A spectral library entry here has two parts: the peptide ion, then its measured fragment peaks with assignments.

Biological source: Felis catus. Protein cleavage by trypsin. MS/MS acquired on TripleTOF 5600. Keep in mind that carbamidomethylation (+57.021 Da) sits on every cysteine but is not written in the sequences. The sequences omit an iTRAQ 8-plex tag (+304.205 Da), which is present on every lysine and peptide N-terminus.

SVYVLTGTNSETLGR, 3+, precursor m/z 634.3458
136.073 324 Imm-Y
143.107 37
145.105 42
158.083 42
158.095 40 y1-NH3
159.074 45
175.119 131 y1
187.144 64 LT-CO internal
201.183 71
215.114 59 y2-NH3
215.141 38 LT internal
219.190 52
219.203 36
221.195 33
223.204 34
232.143 103 y2
300.112 45
305.205 63
318.135 49
345.220 45 y3
345.236 43
362.234 45
374.231 174
374.253 55
392.245 270 b1
418.301 45
434.261 35
446.269 166 y4
463.314 149 a2
463.335 42
473.304 152 b2-H2O
491.313 536 b2
575.318 75 y5
621.303 40
626.362 103
626.388 140 a3
636.352 37
653.378 37
654.346 73
654.380 999 b3
655.402 54
662.343 182 y6
725.430 35
725.458 56
753.445 472 b4
759.364 63 y7-NH3
776.400 158 y7
866.553 54
877.421 55 y8
890.445 33
916.465 99 y9-H2O
917.427 40 y9-NH3
934.421 37
934.450 135 y9
934.482 256
1017.498 78 y10-H2O
1017.548 45
1018.470 41 y10-NH3
1035.500 106 y10
1035.524 106
1035.549 97
1131.594 47
1148.593 89 y11
1148.635 52
Confidence in the match: 99%

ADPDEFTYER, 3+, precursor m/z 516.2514
102.056 62 Imm-E
112.089 71
136.075 343 Imm-Y
139.087 64
141.098 68
157.101 74
159.080 57
159.102 57
160.089 113
162.094 148
175.117 405 y1
185.090 114 DP-CO internal
201.180 114
205.187 85
213.085 314 DP internal
219.196 85
221.201 75
223.199 82
231.118 68
237.125 68
245.078 57 DE internal
249.126 62 FT internal
259.107 69
265.124 62
266.150 73
269.119 68
284.164 62
287.131 137 y2-NH3
304.161 79 y2
304.225 73
305.209 136
305.211 114 tag ion
314.135 70
315.154 79
328.116 73 DPD internal
342.121 113
376.252 503 b1
394.167 79
425.197 57
434.252 137
450.197 73 y3-NH3
450.226 58
451.318 74
467.226 205 y3
477.216 79
490.268 95
491.274 999 b2
505.282 102
551.260 57
568.249 159
568.278 325 y4
677.338 85
697.325 75 y5-H2O
703.348 142 b4
704.371 69
715.314 68
715.344 324 y5
808.370 64
826.358 79 y6-H2O
832.403 89 b5
844.360 79
844.401 181
959.396 62 y7
959.450 160
Confidence in the match: 99%

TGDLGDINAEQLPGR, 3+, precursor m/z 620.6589
136.074 430
145.106 123
155.079 160
158.089 219 y1-NH3
172.109 131
175.117 561 y1
186.084 146
201.125 152
201.183 168
203.181 116
219.191 124
232.145 108 y2
269.160 180
272.170 459
305.207 177
312.167 449 y3-NH3
312.186 101
315.125 116
329.195 999 y3
388.248 299
404.267 130
404.289 130
406.265 191 b1
418.290 131
420.243 117
434.253 123
442.257 98
442.281 298 y4
452.280 116
532.336 145
535.305 400
549.279 123
553.310 162 y5-NH3
570.307 123
570.341 481 y5
577.304 131
578.290 431
578.305 342 b3
578.316 584
578.340 113
603.322 117
616.347 137
628.332 218
628.365 167
681.371 125 y6-H2O
699.369 319 y6
699.391 240
748.401 168 b5
748.429 102
770.405 168 y7
770.432 301
781.422 117
783.380 196
783.402 101
845.434 116 b6-H2O
862.424 109
862.447 139
863.427 989
863.454 511 b6
863.475 321
867.445 123 y8-NH3
884.435 124
884.462 343 y8
884.490 153
Confidence in the match: 99%

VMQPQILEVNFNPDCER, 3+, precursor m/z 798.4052
145.103 61
175.118 195 y1
201.182 74
226.119 334 QP internal
243.134 97 LE internal
259.094 134
305.214 89 tag ion
339.207 109
362.236 44
373.121 64
376.287 55 a1
404.267 323
404.285 340 b1
451.318 54
464.187 267 y3
535.317 480 b2
535.342 57
546.351 62
552.346 72
562.198 60 y4-NH3
579.221 55 y4
635.376 86 a3
659.245 128 y5-NH3
662.388 44
663.342 117
663.374 42
663.380 999 b3
675.403 111
676.253 101
676.278 244 y5
676.384 47
765.377 51
773.273 48
773.311 42
777.462 49
790.311 187 y6
822.425 53
829.475 42
860.507 44
888.461 113
888.476 51
888.494 381 b5
889.481 89
925.376 45
937.356 48
937.384 86 y7
937.419 99
942.548 52
1001.565 122 b6
1001.611 82
1002.549 44
1019.507 42
1034.427 68
1051.387 50
1051.421 118 y8
1051.447 160
1150.485 69 y9
1150.509 69
1150.539 68
1151.528 70
1279.527 119 y10
1279.559 52
1392.677 44
1393.655 49
Confidence in the match: 99%

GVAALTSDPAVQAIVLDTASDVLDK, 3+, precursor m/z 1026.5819
141.097 223
145.106 170
169.096 181
175.115 277
200.103 170
201.183 255
203.186 181
205.192 202
219.194 298
228.137 170
268.166 218 PAV internal
305.223 226
348.254 215
376.248 974
396.225 223 PAVQ internal
418.297 213
451.315 606 y1
452.233 162
461.301 287 b2
507.284 287
509.285 182
532.333 383 b3
564.300 383
564.327 512
565.312 414
566.344 308 y2
594.331 250
603.369 383 b4
678.410 170
679.336 266
679.415 308
679.435 191 y3
680.362 170
716.452 276 b5
716.481 287
778.507 213 y4
810.439 322
817.516 223 b6
817.519 223
923.444 181
924.472 234
963.581 194
980.544 303 y6
1019.529 545
1019.561 999 b8
1019.601 500
1110.537 215
1116.617 332 b9
1126.605 351
1127.547 457
1128.529 510
1128.567 330
1187.665 223 b10
1187.718 223
1188.639 181
1242.548 255
1243.613 170
1267.663 191 y9
1286.696 213
1286.725 234 b11
1286.756 255
1374.639 223
1485.810 417 b13
1485.875 276
Confidence in the match: 99%

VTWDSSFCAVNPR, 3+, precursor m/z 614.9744
130.065 232
132.081 106
133.043 139 Imm-C(cam)
136.074 104
143.105 195
145.099 109
155.081 276
159.091 431 Imm-W
165.103 107
175.118 361 y1
201.183 136
204.080 125 CA-CO internal
219.192 103
226.116 122
227.104 173
232.076 169 CA internal
255.144 431 y2-NH3
260.139 117
272.171 396 y2
285.083 100
288.131 126
298.137 146
305.209 255
315.178 132
331.142 109 CAV internal
362.232 140
369.187 269 y3-NH3
376.285 176 a1
386.215 223 y3
403.159 97 TWD internal
404.277 999 b1
461.297 117
485.283 444 y4
487.312 357 b2-H2O
491.269 177
505.303 104
505.328 375 b2
556.319 687 y5
574.310 249
592.299 115
592.321 336
630.390 295
635.367 112
663.357 593
716.310 160
716.349 813 y6
759.440 159
762.421 203
806.428 211 b4
806.451 112
856.446 96
856.468 195
856.495 224
863.393 146
863.415 238 y7
863.440 139
875.453 99 b5-H2O
950.450 101 y8
962.485 98 b6-H2O
984.557 165
1037.487 140 y9
1081.585 275
1081.622 223
1082.607 123
Confidence in the match: 99%